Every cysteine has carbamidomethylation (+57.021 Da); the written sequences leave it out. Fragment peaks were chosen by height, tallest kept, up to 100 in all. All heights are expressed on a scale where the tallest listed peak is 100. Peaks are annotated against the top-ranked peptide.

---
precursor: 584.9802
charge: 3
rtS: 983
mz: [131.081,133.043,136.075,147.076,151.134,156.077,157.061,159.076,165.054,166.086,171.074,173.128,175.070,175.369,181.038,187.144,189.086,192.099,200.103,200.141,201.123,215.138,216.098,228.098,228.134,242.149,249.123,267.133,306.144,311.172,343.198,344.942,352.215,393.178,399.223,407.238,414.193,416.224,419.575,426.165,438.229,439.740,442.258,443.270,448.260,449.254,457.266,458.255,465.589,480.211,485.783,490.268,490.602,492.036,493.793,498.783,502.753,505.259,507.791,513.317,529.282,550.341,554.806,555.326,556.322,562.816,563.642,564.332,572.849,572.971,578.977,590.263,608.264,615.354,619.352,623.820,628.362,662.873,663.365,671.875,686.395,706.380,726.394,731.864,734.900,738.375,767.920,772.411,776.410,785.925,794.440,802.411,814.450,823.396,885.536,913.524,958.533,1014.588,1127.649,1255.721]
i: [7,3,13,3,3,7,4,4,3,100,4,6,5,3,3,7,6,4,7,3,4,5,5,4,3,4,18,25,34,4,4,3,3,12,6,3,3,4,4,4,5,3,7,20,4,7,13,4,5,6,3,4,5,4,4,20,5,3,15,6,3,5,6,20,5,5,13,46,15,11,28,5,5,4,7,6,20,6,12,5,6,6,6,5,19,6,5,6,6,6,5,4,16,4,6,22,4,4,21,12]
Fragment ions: 166.086 = y1 | 267.133 = y2 | 189.086 = b2 | 416.224 = b4 | 615.354 = b6 | 686.395 = b7 | 814.450 = b8 | 913.524 = b9 | 457.266 = b9(2+) | 1014.588 = b10 | 507.791 = b10(2+) | 1127.649 = b11 | 564.332 = b11(2+) | 1255.721 = b12 | 628.362 = b12(2+) | 671.875 = b13(2+) | 794.440 = b16(2+) | 249.123 = y2-H2O | 306.144 = y3-H2O | 393.178 = y4-H2O | 480.211 = y5-H2O | 608.264 = y6-H2O | 823.396 = y8-NH3 | 171.074 = b2-H2O | 200.103 = b4-NH3(2+) | 399.223 = b8-NH3(2+) | 448.260 = b9-H2O(2+) | 498.783 = b10-H2O(2+) | 555.326 = b11-H2O(2+) | 619.352 = b12-H2O(2+) | 662.873 = b13-H2O(2+) | 663.365 = b13-NH3(2+) | 706.380 = b14-H2O(2+) | 734.900 = b15-H2O(2+) | 785.925 = b16-NH3(2+) | 578.977 = precursor-H2O(3+) | 131.081 = internal-SA-CO | 147.076 = internal-SS-CO | 157.061 = internal-SS-H2O | 159.076 = internal-SA | 173.128 = internal-VT-CO | 175.070 = internal-SS | 187.144 = internal-TI-CO | 200.141 = internal-KA | 201.123 = internal-VT | 215.138 = internal-TI | 216.098 = internal-QS | 228.134 = internal-QV | 242.149 = internal-IQ | 343.198 = internal-TIQ | 443.270 = internal-SARK
Shortlist:
- TSARKAAQVTIQSSGTF 99%
Elemental formula: C74H125N23O26
Calculated monoisotopic mass: 1751.9166 Da
Precursor error: +1.2 ppm
Matched intensity: 71%
Taxon: Bos taurus
Observed mass: 1751.919 Da

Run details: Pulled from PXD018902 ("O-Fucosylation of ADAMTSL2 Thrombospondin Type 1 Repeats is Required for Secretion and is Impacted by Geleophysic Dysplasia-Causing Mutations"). The specimen is from Mus musculus. The sample: strain: HEK293T (expression host); material: purified recombinant ADAMTSL2-Myc-6xHis protein. Digestion: chymotrypsin. These are HCD spectra acquired on Q Exactive.